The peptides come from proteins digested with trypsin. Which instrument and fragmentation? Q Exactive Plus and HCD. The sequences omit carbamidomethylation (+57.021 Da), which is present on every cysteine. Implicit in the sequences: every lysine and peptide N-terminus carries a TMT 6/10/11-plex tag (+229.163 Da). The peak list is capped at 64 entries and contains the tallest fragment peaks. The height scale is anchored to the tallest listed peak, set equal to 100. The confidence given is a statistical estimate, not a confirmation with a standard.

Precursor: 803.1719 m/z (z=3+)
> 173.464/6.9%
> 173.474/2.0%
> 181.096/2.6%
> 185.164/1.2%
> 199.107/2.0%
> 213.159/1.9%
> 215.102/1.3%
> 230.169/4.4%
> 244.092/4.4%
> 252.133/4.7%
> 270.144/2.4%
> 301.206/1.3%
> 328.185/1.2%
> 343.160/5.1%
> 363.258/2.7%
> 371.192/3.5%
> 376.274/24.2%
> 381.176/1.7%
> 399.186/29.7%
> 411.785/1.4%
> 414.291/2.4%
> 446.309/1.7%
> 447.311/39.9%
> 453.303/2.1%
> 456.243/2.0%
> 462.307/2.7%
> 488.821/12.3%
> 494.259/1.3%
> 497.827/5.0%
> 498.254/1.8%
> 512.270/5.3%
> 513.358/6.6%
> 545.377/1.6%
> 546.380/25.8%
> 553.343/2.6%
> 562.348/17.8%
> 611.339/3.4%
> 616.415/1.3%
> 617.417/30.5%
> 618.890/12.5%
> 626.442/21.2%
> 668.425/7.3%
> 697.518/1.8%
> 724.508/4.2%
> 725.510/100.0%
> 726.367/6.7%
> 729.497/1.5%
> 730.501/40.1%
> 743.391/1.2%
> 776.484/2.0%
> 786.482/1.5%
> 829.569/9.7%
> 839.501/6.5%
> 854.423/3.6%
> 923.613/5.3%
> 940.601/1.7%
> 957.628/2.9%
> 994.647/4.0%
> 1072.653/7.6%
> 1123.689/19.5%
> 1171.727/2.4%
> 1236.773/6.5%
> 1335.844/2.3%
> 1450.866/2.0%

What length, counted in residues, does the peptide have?
Length: 19 residues.

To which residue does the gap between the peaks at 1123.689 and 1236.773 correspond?
Gap: 113.084 | Match: leucine or isoleucine (L/I) | Residue mass: 113.084

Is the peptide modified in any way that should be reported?
No modifications to list.

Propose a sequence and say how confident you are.
AIVLVPTAELVDQVLAVAK (99%)

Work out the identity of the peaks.
376.274	y(1)
447.311	y(2)
546.380	y(3)
617.417	y(4)
730.501	y(5)
829.569	y(6)
957.628	y(7)
1072.653	y(8)
1171.727	y(9)
301.206	b(1)
414.291	b(2)
513.358	b(3)
626.442	b(4)
725.510	b(5)
923.613	b(7)
994.647	b(8)
1123.689	b(9)
1236.773	b(10)
1335.844	b(11)
1450.866	b(12)
940.601	y(7)-NH3
697.518	a(5)
181.096	int. PT-H2O
185.164	int. IV-CO
199.107	int. PT
213.159	int. IV
215.102	int. VD
244.092	int. DQ
252.133	int. PTA-H2O
270.144	int. PTA
328.185	int. LVD
343.160	int. VDQ
399.186	int. PTAE
456.243	int. LVDQ
512.270	int. PTAEL
611.339	int. PTAELV
230.169	whole tag

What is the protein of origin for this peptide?
RNA helicase (CTHT_0023700, G0S512, Chaetomium thermophilum), residues 272 to 290.

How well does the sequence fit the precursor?
Since the calculated m/z is 803.1695, the error works out to +3.0 ppm.

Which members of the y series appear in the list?
y1, y2, y3, y4, y5, y6, y7, y8 and y9.

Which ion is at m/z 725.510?
What appears at m/z 725.510 is b(5), namely the first 5 residues (AIVLV), charge 1+.